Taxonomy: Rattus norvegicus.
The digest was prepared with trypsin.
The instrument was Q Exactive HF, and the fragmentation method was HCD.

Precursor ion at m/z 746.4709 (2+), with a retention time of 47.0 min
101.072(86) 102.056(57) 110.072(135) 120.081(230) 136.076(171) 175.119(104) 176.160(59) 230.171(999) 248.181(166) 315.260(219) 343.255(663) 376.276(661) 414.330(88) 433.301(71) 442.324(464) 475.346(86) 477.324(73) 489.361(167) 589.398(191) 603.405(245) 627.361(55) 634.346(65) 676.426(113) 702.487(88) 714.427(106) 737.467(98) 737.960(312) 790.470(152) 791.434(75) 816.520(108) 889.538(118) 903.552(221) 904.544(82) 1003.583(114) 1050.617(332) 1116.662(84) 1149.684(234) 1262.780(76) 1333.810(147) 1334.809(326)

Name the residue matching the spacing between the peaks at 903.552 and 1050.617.
The gap is 147.065, which matches phenylalanine (F), residue mass 147.068.

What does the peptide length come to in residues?
Peptide length = 9 residues.

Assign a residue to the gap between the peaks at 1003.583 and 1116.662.
Gap: 113.079 | Match: leucine or isoleucine (L/I) | Residue mass: 113.084

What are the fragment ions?
120.08 -> immonium F | 230.17 -> whole tag | 315.26 -> a1 | 343.26 -> b1 | 376.28 -> y1 | 414.33 -> a2 | 442.32 -> b2 | 489.36 -> y2 | 589.40 -> b3 | 603.41 -> y3 | 676.43 -> b4 | 737.47 -> precursor-H2O++ | 737.96 -> precursor-NH3++ | 790.47 -> b5 | 816.52 -> y5 | 889.54 -> b6 | 903.55 -> y6 | 1003.58 -> b7 | 1050.62 -> y7 | 1116.66 -> b8 | 1149.68 -> y8

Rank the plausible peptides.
{"[TMT6plex]-LVFSNVNLK[TMT6plex]": 0.99}

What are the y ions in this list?
y1, y2, y3, y5, y6, y7 and y8.

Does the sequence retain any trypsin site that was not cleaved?
Count: 0.

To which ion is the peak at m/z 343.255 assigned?
m/z 343.255 = b1; the first residue (L), charge 1+.